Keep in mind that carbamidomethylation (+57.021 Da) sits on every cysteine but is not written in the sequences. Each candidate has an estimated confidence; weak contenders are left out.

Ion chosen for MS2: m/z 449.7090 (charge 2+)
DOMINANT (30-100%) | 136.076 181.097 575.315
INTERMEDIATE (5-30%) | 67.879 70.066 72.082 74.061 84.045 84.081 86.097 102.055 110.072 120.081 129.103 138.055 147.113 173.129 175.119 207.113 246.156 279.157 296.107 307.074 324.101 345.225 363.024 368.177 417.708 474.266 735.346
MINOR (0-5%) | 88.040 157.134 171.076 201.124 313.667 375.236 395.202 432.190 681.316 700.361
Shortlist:
* YCTEVAR	very strong, 99%
Modified residues: only the fixed ones; Calculated mass: 897.4015 Da; Backbone bonds with an ion: 6 of 6; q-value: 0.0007; Residues the ladder does not order: none
Explained peaks:
- 175.12: y1
- 246.16: y2
- 345.23: y3
- 474.27: y4
- 575.32: y5
- 735.35: y6
- 368.18: y6²⁺
- 324.10: b2
- 279.16: y5-H2O²⁺
- 296.11: a2
- 72.08: V immonium
- 74.06: T immonium
- 84.05: E-H2O immonium
- 102.06: E immonium
- 136.08: Y immonium

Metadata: The study covers Caenorhabditis briggsae and Pristionchus pacificus. The sample: material: whole animals (gravid adults); genotype: wild type; treatment: IgG control (rabbit IgG); time: adult; extract: immunoprecipitation. Enzymatic digestion was performed using trypsin. Instrument: Q Exactive Plus; fragmentation: HCD.